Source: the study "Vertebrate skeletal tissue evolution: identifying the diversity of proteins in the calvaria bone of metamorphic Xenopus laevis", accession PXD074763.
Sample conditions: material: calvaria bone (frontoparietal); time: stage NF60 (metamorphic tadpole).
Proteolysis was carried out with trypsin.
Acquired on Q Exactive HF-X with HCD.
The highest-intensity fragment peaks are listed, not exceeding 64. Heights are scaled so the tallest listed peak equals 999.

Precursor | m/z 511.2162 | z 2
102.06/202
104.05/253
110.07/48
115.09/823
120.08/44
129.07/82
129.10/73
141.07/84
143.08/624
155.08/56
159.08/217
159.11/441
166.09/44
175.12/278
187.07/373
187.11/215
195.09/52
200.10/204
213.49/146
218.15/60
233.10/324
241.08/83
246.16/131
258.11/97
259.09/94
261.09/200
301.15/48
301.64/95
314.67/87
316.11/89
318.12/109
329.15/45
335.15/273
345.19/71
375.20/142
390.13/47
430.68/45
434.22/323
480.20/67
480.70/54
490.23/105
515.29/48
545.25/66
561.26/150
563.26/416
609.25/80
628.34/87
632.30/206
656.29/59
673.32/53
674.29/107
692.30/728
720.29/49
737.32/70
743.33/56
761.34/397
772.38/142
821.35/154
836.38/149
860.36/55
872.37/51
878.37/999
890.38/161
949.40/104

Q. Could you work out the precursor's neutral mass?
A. The calculation (m/z − 1.00728) × 2 returns 1020.418 Da.

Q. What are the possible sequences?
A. MEEAADEAR
Match probability: 99%

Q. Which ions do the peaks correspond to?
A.
ion	m/z
y(1)	175.12
y(2)	246.16
y(3)	375.20
y(4)	490.23
y(5)	561.26
y(6)	632.30
y(7)	761.34
y(8)	890.38
b(2)	261.09
b(3)	390.13
y(7)-H2O	743.33
y(8)-H2O	872.37
a(2)	233.10
internal AAD	258.11
internal ADE	316.11
immonium E	102.06
immonium M	104.05

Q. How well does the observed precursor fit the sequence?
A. The computed m/z is 511.2164; the error is therefore -0.4 ppm.

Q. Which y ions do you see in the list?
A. y1, y2, y3, y4, y5, y6, y7 and y8.